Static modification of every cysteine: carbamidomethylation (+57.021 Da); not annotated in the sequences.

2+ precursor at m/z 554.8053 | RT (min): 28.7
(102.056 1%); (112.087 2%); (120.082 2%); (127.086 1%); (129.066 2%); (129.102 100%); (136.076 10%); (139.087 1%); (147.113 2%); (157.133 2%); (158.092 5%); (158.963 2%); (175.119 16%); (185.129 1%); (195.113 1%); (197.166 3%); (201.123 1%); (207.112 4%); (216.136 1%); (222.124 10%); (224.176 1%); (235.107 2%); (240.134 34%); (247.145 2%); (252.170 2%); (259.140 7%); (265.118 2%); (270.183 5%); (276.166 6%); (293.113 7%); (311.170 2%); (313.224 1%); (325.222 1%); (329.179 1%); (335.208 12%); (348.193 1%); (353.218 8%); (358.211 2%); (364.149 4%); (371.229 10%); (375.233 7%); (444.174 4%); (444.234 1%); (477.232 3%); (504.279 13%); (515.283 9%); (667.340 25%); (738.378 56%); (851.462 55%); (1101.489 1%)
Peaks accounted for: 175.119 -> y1, 276.166 -> y2, 375.233 -> y3, 504.279 -> y4, 667.340 -> y5, 738.378 -> y6, 851.462 -> y7, 371.229 -> b3, 158.092 -> y1-NH3, 259.140 -> y2-NH3, 358.211 -> y3-NH3, 240.134 -> b2-H2O, 353.218 -> b3-H2O, 102.056 -> a1, 157.133 -> internal LA-CO, 185.129 -> internal LA, 201.123 -> internal VT, 207.112 -> internal AY-CO, 235.107 -> internal AY, 265.118 -> internal YE-CO, 293.113 -> internal YE, 313.224 -> internal KLA, 348.193 -> internal LAY, 364.149 -> internal AYE, 477.232 -> internal LAYE, 112.087 -> immonium R-NH3, 136.076 -> immonium Y
Assignment: EKLAYEVTR
Assignment confidence: almost certain
Modifications: none
Explained intensity: 63%
Backbone bonds with an ion: 7 of 8
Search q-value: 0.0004

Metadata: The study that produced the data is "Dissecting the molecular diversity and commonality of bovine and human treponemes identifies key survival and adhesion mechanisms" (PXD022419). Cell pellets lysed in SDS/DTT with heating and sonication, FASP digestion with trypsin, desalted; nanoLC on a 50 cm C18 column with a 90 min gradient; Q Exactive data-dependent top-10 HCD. The sample: material: cell pellet. The digest was prepared with trypsin. The mass spectrometer used for acquisition was Q Exactive.